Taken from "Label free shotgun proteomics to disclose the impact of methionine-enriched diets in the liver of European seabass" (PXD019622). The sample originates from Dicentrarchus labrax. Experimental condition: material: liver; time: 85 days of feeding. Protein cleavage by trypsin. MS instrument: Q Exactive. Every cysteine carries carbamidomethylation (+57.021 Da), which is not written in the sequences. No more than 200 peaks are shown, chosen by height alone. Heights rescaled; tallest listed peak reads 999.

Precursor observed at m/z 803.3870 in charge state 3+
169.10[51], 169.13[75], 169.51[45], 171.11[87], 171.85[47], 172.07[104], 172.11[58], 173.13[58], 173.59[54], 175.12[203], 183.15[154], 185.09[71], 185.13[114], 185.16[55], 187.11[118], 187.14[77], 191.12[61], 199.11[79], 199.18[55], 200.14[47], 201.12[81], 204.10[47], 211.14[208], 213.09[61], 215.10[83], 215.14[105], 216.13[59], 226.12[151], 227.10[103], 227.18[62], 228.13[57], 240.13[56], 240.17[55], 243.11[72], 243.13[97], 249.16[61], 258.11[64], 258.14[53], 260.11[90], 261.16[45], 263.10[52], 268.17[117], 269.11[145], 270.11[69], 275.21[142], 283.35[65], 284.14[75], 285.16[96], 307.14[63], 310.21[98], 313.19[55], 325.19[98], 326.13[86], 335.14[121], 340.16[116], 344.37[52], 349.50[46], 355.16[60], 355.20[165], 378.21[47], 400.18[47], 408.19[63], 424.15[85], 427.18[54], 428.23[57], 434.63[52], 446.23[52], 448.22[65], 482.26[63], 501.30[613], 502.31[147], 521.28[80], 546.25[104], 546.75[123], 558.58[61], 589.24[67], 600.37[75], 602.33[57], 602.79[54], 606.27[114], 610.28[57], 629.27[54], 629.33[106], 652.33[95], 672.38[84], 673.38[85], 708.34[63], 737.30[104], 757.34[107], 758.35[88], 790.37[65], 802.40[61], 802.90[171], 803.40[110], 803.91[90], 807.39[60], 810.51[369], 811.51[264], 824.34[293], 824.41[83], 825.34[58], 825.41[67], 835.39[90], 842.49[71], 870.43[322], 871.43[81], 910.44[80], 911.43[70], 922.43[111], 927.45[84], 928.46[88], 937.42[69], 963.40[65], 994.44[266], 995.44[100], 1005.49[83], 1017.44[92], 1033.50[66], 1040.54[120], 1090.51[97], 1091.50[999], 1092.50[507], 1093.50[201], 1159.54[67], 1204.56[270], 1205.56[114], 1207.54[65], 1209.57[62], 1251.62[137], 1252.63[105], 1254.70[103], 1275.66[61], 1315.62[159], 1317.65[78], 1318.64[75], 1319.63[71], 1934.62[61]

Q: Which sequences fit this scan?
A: MHGINGFLYGNLPGLSMCQGNK
Posterior probability: 90%

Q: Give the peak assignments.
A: 240.13 [internal GLS-H2O], 258.14 [internal GLS], 261.16 [y2], 268.17 [internal LPG], 269.11 [b2], 285.16 [internal GIN], 325.19 [internal NLP], 326.13 [b3], 335.14 [internal YGN], 355.20 [internal PGLS], 428.23 [y4-H2O], 446.23 [y4], 448.22 [internal LYGN], 546.25 [y10^2], 546.75 [y10^2 13C], 589.24 [y5-NH3], 606.27 [y5], 610.28 [b6], 737.30 [y6], 757.34 [b7], 758.35 [b7 13C], 824.34 [y7], 870.43 [b8], 871.43 [b8 13C], 928.46 [y17^2], 937.42 [y8], 994.44 [y9], 995.44 [y9 13C], 1005.49 [a9], 1033.50 [b9], 1090.51 [b10], 1091.50 [y10], 1092.50 [y10 13C], 1093.50 [y10 13C2], 1204.56 [b11], 1205.56 [b11 13C], 1317.65 [b12], 1318.64 [b12 13C]

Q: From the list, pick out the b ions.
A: b2, b3, b6, b7, b8, b9, b10, b11 and b12.